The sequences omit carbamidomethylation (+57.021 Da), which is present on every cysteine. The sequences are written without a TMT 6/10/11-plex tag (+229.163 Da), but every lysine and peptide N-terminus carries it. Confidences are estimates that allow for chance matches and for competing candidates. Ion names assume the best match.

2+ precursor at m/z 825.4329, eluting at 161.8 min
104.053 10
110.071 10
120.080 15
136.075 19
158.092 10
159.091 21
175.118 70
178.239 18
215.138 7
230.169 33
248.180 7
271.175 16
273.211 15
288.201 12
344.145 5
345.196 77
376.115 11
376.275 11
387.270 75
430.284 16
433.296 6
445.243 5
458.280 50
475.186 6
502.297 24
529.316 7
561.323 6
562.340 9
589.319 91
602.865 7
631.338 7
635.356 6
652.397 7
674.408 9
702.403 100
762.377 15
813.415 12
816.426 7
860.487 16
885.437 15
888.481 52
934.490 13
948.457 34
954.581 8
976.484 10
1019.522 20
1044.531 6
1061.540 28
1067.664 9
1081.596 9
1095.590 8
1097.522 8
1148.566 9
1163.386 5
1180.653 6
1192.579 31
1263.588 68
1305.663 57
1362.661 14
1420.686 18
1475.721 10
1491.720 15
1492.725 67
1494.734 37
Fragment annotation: [(175.118, "y1 +R"), (288.201, "y2 +I"), (387.270, "y3 +V"), (502.297, "y4 +D"), (631.338, "y5 +E"), (762.377, "y6 +M"), (948.457, "y7 +W"), (1061.540, "y8 +L"), (1192.579, "y9 +M"), (1305.663, "y10 +L"), (345.196, "b1 +D"), (458.280, "b2 +L"), (589.319, "b3 +M"), (702.403, "b4 +L"), (888.481, "b5 +W"), (1019.522, "b6 +M"), (1148.566, "b7 +E"), (1263.588, "b8 +D"), (1362.661, "b9 +V"), (158.092, "y1-NH3"), (271.175, "y2-NH3"), (430.284, "a2"), (561.323, "a3"), (674.408, "a4"), (860.487, "a5"), (816.426, "p-H2O^2"), (344.145, "internal EDV"), (376.115, "internal MED"), (475.186, "internal MEDV"), (104.053, "immonium M"), (159.091, "immonium W"), (230.169, "cleaved tag")]
Candidates:
#1 DLMLWMEDVIR 99%
PTMs: only the fixed ones
Bond coverage: 10 of 10
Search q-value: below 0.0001
Organism: Felis catus
Neutral mass: 1648.851 Da
Order not shown by the fragments: none

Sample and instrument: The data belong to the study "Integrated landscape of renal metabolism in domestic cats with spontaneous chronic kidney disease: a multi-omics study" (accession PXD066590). Taxon: Felis catus. Sample conditions: material: kidney cortex. Digestion of the proteins employed trypsin. What were the spectra measured on? Orbitrap Fusion Lumos.